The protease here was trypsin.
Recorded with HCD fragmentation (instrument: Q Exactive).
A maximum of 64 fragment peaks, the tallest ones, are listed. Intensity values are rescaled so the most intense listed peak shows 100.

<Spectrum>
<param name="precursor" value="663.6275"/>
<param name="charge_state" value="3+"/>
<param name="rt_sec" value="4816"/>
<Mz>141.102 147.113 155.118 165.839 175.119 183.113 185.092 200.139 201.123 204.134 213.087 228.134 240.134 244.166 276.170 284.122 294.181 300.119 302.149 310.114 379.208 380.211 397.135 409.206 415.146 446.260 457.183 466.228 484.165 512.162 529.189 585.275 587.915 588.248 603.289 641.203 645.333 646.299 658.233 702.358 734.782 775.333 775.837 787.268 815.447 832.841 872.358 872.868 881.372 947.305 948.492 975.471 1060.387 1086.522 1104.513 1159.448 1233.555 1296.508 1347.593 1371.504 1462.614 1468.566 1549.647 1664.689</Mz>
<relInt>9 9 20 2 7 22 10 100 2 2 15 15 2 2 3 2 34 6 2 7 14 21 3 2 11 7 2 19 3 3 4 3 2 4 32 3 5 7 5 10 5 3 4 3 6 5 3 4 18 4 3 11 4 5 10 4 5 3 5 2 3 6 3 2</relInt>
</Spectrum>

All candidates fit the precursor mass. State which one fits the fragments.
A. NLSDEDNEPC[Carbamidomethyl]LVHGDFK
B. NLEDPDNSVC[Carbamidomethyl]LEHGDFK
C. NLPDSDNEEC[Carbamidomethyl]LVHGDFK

C. Matched b and y ions stand at 11 for A, 9 for B and 19 for C.

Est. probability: 99%
Peaks accounted for: {"y1": 147.113, "int(PD-CO)": 185.092, "a2": 200.139, "int(PD)": 213.087, "b2": 228.134, "y2-H2O": 276.170, "y2": 294.181, "int(PDS)": 300.119, "y5 2+": 302.149, "int(HGD)": 310.114, "y3": 409.206, "int(PDSD)": 415.146, "int(HGDF)": 457.183, "y4": 466.228, "int(PDSDN)": 529.189, "y5-H2O": 585.275, "y15 3+": 587.915, "y15 3+ 13C": 588.248, "y5": 603.289, "int(PDSDNE)": 658.233, "y6": 702.358, "y13 2+": 775.333, "y13 2+ 13C": 775.837, "y7": 815.447, "y14 2+": 832.841, "y15-H2O 2+": 872.358, "y15-NH3 2+": 872.868, "y15 2+": 881.372, "y8": 975.471, "y9": 1104.513, "y10": 1233.555, "y11": 1347.593, "y12": 1462.614, "y13": 1549.647, "y14": 1664.689}